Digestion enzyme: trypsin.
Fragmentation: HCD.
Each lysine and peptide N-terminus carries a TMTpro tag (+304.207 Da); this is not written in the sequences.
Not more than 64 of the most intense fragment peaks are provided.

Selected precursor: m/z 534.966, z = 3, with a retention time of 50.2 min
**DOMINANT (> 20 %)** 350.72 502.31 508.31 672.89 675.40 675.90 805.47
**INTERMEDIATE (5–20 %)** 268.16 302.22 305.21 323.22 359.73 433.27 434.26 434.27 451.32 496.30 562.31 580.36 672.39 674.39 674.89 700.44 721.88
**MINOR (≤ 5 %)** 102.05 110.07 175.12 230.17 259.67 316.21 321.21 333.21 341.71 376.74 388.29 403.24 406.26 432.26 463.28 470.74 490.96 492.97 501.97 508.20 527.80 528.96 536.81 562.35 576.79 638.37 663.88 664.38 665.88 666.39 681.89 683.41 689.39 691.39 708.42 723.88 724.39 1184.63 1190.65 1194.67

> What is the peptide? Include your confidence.
  RGLS[Phospho]PQEK: confident, 99%

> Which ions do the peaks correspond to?
imm(E) at 102.05 | b2(2+) at 259.67 | tag ion at 305.21 | b3(2+) at 316.21 | b4-H3PO4(2+) at 350.72 | y4(2+) at 403.24 | y1 at 451.32 | b6-H3PO4(2+) at 463.28 | precursor-H3PO4(3+) at 502.31 | b7-H3PO4(2+) at 527.80 | precursor-H2O(3+) at 528.96 | y2-H2O at 562.35 | b7(2+) at 576.79 | y2 at 580.36 | y3-NH3 at 691.39 | b4-H3PO4 at 700.44 | y3 at 708.42 | y4 at 805.47

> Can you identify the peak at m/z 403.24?
m/z 403.24 = y4(2+); the last 4 residues (PQEK), charge 2+.

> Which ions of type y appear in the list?
y1, y2, y3 and y4.

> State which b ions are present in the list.
b2, b3 and b7.